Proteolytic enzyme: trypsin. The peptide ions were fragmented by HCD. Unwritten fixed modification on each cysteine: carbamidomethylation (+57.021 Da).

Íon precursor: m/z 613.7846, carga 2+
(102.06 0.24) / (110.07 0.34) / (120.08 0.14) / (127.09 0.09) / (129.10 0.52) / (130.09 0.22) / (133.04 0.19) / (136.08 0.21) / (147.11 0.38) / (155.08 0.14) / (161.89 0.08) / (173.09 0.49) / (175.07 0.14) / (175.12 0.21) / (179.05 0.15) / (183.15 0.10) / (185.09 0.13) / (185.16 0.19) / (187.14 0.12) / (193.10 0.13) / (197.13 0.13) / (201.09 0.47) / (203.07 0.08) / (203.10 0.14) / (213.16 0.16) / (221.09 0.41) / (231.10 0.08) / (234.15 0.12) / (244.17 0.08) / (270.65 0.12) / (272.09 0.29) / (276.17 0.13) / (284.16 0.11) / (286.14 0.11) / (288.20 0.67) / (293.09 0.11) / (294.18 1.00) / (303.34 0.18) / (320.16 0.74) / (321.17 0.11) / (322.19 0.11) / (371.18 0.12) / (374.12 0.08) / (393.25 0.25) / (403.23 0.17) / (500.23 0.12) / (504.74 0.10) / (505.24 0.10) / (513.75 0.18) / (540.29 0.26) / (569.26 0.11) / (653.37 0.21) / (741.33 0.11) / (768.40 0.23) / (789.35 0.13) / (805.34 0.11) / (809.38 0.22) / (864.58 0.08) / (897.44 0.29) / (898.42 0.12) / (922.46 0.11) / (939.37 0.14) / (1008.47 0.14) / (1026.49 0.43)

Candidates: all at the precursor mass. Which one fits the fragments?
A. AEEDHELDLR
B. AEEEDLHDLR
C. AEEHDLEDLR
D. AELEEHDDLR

Result: B, AEEEDLHDLR. The b and y ions that match come to 8 for A, 11 for B, 8 for C and 7 for D.

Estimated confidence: very strong, 99%
Annotated peaks: 288.20 = y2+, 173.09 = a2+, 201.09 = b2+, 1026.49 = y8+, 110.07 = imm. H, 897.44 = y7+, 540.29 = y4+, 102.06 = imm. E, 768.40 = y6+, 175.12 = y1+, 653.37 = y5+, 513.75 = y8++, 403.23 = y3+, 1008.47 = y8-H2O+, 939.37 = b8+, 505.24 = y8-H2O++ isotope, 504.74 = y8-H2O++, 374.12 = int. EED